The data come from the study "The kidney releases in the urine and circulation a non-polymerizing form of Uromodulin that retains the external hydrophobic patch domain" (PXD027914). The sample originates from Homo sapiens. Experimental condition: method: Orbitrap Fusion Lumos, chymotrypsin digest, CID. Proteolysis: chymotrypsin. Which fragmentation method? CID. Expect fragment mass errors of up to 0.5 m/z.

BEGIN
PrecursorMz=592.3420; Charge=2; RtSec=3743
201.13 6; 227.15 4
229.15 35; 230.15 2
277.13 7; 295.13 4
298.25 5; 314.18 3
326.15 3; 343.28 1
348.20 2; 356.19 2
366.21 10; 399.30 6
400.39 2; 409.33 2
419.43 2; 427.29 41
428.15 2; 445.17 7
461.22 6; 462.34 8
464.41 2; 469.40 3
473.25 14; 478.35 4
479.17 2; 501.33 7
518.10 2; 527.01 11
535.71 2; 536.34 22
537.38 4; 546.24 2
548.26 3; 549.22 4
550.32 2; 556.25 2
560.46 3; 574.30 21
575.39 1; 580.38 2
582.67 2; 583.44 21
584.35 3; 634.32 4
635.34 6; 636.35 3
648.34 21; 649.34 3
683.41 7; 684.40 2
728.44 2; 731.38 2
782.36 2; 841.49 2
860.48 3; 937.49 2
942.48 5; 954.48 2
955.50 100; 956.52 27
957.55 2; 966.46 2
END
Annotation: 229.15 y2 +PL | 536.34 y5 +PPL | 683.41 y6 +M[+15.9949] | 942.48 y9 +TGT | 343.28 b3 +KIT | 501.33 b5 +GT | 648.34 b6 +M[+15.9949] | 955.50 b9 +PPL | 527.01 b10++ +P | 326.15 b3-NH3 | 937.49 b9-H2O | 473.25 a5 | 583.44 precursor-H2O++ | 537.38 y5 M+1 | 649.34 b6 M+1 | 684.40 y6 M+1 | 956.52 b9 M+1
Peptide matches:
* KITGTM[+15.9949]PPLPL, probability 0.99
Chemical formula: C54H94N12O15S; Precursor mass error: +1.0 ppm; Intensity explained: 57%; Backbone bonds with an ion: 6 of 10; Source protein: Monocyte differentiation antigen CD14 (CD14, P08571); Location: 127-137